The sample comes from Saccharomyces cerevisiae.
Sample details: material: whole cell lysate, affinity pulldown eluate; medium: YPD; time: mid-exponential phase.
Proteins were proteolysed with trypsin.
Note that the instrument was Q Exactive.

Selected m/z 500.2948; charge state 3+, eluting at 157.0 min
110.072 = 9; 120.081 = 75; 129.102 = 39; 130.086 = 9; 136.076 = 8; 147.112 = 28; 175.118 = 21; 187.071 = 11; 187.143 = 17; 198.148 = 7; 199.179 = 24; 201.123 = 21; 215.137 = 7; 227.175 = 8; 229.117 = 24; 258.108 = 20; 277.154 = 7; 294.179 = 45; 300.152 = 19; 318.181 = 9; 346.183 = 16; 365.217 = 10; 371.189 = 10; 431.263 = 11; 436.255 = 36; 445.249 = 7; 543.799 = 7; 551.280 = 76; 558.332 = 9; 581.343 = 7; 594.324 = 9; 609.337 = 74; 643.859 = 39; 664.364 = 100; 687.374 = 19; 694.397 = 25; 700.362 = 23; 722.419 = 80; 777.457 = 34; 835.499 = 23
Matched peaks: 147.112 y1 +K | 294.179 y2 +F | 365.217 y3 +A | 436.255 y4 +A | 551.280 y5 +D | 664.364 y6 +I | 609.337 b5 | 722.419 b6 +L | 835.499 b7 +I | 129.102 y1-H2O | 130.086 y1-NH3 | 277.154 y2-NH3 | 445.249 b4-NH3 | 581.343 a5 | 187.071 internal DA | 199.179 internal LI-CO | 201.123 internal ID-CO | 227.175 internal LI | 229.117 internal ID | 258.108 internal DAA | 300.152 internal IDA | 318.181 internal LGF | 371.189 internal IDAA | 431.263 internal LGFL | 120.081 immonium F | 136.076 immonium Y
Candidate: KYLGFLIIDAAFK
ID confidence: 99%
Calculated monoisotopic mass: 1497.8595 Da; Precursor error: +2.0 ppm; Cleavages seen: 8 of 12; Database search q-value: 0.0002; Precursor neutral mass: 1497.863 Da